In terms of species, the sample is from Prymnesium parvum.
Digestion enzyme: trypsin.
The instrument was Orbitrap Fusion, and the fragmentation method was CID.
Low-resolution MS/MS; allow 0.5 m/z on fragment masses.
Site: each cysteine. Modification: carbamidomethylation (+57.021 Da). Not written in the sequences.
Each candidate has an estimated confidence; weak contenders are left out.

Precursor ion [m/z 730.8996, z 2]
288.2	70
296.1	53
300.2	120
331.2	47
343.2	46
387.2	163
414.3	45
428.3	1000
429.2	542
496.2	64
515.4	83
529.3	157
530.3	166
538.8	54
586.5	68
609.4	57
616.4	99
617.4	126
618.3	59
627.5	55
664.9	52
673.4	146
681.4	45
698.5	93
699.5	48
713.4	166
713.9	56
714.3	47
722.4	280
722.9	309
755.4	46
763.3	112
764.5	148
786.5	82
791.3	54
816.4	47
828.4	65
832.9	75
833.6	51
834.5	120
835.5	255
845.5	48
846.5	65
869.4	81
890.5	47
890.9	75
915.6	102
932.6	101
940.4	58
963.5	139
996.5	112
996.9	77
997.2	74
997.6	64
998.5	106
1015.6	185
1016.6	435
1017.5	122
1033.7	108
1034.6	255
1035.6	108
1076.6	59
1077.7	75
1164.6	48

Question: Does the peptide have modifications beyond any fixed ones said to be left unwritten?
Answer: None.

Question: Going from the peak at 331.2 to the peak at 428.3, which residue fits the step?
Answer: For a gap of 97.1, the match is proline (P), with residue mass 97.1.

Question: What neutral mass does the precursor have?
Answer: First m/z − 1.00728, then × 2: 1459.785 Da.

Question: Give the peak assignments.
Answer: 331.2 is y(3), 428.3 is y(4), 529.3 is y(5), 616.4 is y(6), 763.3 is y(7), 834.5 is y(8), 1034.6 is y(10), 627.5 is b(6), 698.5 is b(7), 845.5 is b(8), 932.6 is b(9), 1033.7 is b(10), 609.4 is b(6)-H2O, 1015.6 is b(10)-H2O, 1016.6 is y(10)-H2O or b(10)-NH3, 699.5 is b(7)+i, 1035.6 is y(10)+i

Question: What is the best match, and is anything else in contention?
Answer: LALESIAFSTPPSK (0.99)